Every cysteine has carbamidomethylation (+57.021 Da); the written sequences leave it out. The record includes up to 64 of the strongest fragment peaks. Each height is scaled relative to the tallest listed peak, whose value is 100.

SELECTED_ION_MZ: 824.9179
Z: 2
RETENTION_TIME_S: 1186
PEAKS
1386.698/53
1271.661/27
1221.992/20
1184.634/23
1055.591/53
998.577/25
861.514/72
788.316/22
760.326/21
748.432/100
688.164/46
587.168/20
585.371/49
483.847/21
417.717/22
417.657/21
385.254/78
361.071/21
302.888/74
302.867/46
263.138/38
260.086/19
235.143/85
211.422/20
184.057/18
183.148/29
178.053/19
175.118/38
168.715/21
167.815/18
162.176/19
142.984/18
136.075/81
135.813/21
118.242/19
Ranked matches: {"YVDSEGHLYTVPIR": 0.99}
PTMs: none
Molecular formula: C75H113N19O23
Calculated mass: 1647.8257 Da
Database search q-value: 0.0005
Source protein: Caveolin-1 (Cav1, P49817)
Taxon: Mus musculus
Peak assignments:
175.118: y1 +R
385.254: y3 +PI
585.371: y5 +TV
748.432: y6 +Y
861.514: y7 +L
998.577: y8 +H
1055.591: y9 +G
1184.634: y10 +E
1271.661: y11 +S
1386.698: y12 +D
263.138: b2 +YV
788.316: b7
235.143: a2
760.326: a7
136.075: Y immonium

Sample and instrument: The biological material was derived from Mus musculus. Sample details: genotype: wild type; treatment: anti-DBT antibody pull-down. The protease used was trypsin. These are HCD spectra acquired on Q Exactive.